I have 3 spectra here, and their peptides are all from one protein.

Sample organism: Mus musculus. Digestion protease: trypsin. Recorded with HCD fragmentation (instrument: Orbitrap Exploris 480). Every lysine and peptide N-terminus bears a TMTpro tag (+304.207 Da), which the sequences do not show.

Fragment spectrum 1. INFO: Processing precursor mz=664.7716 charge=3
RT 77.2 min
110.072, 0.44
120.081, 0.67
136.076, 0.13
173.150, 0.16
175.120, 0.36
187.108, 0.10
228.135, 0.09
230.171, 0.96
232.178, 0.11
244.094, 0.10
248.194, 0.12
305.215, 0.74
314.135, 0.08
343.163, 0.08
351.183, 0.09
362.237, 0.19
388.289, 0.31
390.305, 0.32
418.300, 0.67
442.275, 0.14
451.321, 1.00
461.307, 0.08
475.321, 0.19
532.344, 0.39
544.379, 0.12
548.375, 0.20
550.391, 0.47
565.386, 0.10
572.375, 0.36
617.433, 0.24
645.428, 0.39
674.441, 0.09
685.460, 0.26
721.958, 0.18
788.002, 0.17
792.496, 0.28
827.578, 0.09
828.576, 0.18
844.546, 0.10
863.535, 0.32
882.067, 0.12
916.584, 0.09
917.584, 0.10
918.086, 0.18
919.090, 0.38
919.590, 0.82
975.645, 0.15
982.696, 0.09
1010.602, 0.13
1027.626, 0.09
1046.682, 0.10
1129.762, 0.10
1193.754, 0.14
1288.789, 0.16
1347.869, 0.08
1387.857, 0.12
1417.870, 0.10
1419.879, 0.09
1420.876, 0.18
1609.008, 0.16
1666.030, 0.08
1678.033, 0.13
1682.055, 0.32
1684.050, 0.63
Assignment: IGGIFAFKVK
Probability: 0.99
Fragment ions: [(120.081, "imm F"), (228.135, "int. GGI"), (305.215, "tag ion"), (390.305, "a1"), (418.300, "b1"), (451.321, "y1"), (475.321, "b2"), (532.344, "b3"), (550.391, "y2"), (565.386, "y4^2"), (617.433, "a4"), (645.428, "b4"), (674.441, "y6^2"), (721.958, "b8^2"), (788.002, "y9^2"), (792.496, "b5"), (863.535, "b6"), (982.696, "y3"), (1010.602, "b7"), (1129.762, "y4"), (1347.869, "y6")]

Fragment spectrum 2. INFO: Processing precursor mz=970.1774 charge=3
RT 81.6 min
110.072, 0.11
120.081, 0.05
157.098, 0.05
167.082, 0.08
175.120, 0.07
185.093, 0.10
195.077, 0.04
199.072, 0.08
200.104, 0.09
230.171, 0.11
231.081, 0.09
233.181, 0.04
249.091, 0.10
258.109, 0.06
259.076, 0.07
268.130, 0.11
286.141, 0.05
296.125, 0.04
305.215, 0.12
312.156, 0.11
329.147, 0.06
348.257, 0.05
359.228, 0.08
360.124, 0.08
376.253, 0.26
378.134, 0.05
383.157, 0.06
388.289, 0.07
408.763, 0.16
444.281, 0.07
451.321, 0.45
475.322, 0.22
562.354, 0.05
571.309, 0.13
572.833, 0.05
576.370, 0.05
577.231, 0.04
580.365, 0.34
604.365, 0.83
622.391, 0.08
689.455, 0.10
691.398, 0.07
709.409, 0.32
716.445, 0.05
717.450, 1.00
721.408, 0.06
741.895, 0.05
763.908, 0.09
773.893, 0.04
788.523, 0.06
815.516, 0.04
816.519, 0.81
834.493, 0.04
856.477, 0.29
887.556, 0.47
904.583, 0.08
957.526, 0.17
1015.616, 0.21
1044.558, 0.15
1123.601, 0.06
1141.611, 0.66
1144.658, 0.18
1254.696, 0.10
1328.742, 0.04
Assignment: AVEIVAQEM[Oxidation]M[Oxidation]TDLPSTFEEK
Probability: 0.90
Fragment ions: [(120.081, "imm F"), (157.098, "int. PS-CO"), (167.082, "int. PS-H2O"), (185.093, "int. PS"), (200.104, "int. AQ"), (231.081, "int. M[Oxidation]T-H2O"), (249.091, "int. M[Oxidation]T"), (258.109, "int. QE"), (268.130, "int. PST-H2O"), (286.141, "int. PST"), (305.215, "tag ion"), (329.147, "int. AQE"), (348.257, "a1"), (376.253, "b1"), (451.321, "y1"), (475.322, "b2"), (562.354, "y2-H2O"), (571.309, "y7^2"), (576.370, "a3"), (580.365, "y2"), (604.365, "b3"), (689.455, "a4"), (691.398, "y3-H2O"), (709.409, "y3"), (717.450, "b4"), (788.523, "a5"), (816.519, "b5"), (856.477, "y4"), (887.556, "b6"), (957.526, "y5"), (1015.616, "b7"), (1044.558, "y6"), (1123.601, "y7-H2O"), (1141.611, "y7"), (1144.658, "b8"), (1254.696, "y8")]

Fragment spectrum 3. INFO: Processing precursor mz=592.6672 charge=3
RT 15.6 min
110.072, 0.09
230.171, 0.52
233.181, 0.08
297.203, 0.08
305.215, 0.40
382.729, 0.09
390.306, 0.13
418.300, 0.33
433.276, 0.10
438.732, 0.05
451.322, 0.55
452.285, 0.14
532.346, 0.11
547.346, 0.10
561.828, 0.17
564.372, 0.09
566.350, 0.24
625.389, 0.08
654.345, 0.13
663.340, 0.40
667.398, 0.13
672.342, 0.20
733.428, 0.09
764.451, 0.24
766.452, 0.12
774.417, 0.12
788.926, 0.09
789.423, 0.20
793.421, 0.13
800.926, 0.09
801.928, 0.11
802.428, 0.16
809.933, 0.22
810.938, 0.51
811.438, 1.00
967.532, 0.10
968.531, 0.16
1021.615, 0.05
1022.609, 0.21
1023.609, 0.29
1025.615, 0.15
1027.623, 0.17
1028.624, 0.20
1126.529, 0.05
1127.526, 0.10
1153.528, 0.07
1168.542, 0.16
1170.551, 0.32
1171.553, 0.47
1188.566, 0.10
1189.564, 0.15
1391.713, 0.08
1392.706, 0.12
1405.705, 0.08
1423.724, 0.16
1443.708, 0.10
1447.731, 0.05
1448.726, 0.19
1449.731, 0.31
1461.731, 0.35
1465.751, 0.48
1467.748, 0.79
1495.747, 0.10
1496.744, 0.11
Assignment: FSDRTTPTDK
Probability: 0.99
Fragment ions: [(305.215, "tag ion"), (382.729, "y4^2"), (451.322, "y1"), (452.285, "b1"), (561.828, "y7^2"), (566.350, "y2"), (654.345, "b3"), (663.340, "b9^2"), (667.398, "y3"), (764.451, "y4"), (793.421, "b4-NH3")]

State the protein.
Sterol carrier protein 2 (Scp2, P32020).

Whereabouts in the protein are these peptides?
FSDRTTPTDK (133-142), AVEIVAQEMMTDLPSTFEEK (251-270), IGGIFAFKVK (455-464).

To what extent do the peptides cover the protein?
Of the 547 residues in the protein, the peptides cover 40, or 7%.